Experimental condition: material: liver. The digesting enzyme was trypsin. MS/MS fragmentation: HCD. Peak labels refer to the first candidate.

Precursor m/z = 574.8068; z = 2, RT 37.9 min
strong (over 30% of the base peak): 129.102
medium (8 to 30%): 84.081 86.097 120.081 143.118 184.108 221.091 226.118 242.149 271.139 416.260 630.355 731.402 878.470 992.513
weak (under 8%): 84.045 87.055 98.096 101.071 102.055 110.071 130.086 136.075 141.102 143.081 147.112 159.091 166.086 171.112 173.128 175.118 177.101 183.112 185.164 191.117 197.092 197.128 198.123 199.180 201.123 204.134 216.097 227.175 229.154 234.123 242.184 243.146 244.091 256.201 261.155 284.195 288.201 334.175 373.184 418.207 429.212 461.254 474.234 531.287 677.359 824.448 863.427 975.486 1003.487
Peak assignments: {"175.118": "y1 +R", "288.201": "y2 +I", "416.260": "y3 +Q", "531.287": "y4 +D", "630.355": "y5 +V", "731.402": "y6 +T", "878.470": "y7 +F", "992.513": "y8 +N", "271.139": "b2 +[+57.0215]-VN", "418.207": "b3 +F", "975.486": "y8-NH3", "129.102": "a1", "243.146": "a2", "173.128": "internal TV-CO", "183.112": "internal TV-H2O", "201.123": "internal TV", "216.097": "internal DQ-CO", "242.149": "internal QI", "244.091": "internal DQ", "84.045": "imm. Q-NH3", "86.097": "imm. L/I", "87.055": "imm. N", "101.071": "imm. Q", "120.081": "imm. F"}
Best hit: [+57.0215]-VNFTVDQIR 85%
Molecular formula: C50H81N15O16 | Matched intensity: 63% | Cleavages seen: 8 of 8 | Neutral mass: 1147.599 Da